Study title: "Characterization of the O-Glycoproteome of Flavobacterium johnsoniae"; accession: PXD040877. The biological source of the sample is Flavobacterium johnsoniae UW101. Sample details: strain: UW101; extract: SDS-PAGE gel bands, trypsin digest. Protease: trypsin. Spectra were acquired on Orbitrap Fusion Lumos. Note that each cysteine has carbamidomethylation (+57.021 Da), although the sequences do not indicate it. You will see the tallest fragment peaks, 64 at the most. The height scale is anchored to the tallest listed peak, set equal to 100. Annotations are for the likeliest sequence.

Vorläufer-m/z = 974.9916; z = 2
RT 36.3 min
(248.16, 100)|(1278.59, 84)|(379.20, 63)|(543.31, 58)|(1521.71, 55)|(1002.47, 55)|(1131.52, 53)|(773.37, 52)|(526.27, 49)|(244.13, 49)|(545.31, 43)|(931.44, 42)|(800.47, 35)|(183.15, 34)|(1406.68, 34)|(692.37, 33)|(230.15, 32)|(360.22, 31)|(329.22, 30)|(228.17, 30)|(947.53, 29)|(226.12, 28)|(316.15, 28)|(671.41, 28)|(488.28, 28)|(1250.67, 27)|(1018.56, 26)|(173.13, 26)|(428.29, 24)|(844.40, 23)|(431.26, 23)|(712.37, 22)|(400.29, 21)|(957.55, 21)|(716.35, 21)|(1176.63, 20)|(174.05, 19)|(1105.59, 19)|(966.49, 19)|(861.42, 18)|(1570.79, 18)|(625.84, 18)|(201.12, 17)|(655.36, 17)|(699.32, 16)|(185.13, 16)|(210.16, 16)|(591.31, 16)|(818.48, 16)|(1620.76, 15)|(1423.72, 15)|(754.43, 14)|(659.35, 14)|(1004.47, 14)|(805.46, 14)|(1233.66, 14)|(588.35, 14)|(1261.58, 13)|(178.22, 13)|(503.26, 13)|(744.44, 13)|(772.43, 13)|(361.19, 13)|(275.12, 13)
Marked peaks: 173.13 internal-VT-CO; 201.12 internal-VT; 210.16 b2-H2O; 228.17 b2; 230.15 y2-H2O; 244.13 internal-DK; 248.16 y2; 316.15 internal-TVD; 329.22 b3; 361.19 y3-H2O; 379.20 y3; 400.29 a4; 428.29 b4; 526.27 y4; 543.31 b5; 671.41 b6; 699.32 y5-NH3; 712.37 b13 2+; 716.35 y5; 773.37 y6; 800.47 b7-H2O; 818.48 b7; 844.40 y7; 861.42 y15 2+; 931.44 y8; 947.53 b8; 966.49 p-NH3 2+; 1002.47 y9; 1018.56 b9; 1105.59 b10; 1131.52 y10; 1176.63 b11; 1233.66 b12; 1278.59 y11; 1406.68 y12; 1423.72 b13; 1521.71 y13; 1570.79 b14; 1620.76 y14
Leading candidate: KVTVDKFEASAGW[Trp->Kynurenin]FMTK, fairly high, 90%
PTMs: oxidation to kynurenine on W13
Molecular formula: C89H137N21O26S
Calculated mass: 1947.9764 Da
Matched intensity: 72%
Bond coverage: 14 of 16
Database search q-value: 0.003
Protein's organism: Flavobacterium johnsoniae
Neutral mass: 1947.969 Da
Stretches of unproven order: K1-V2, T16-K17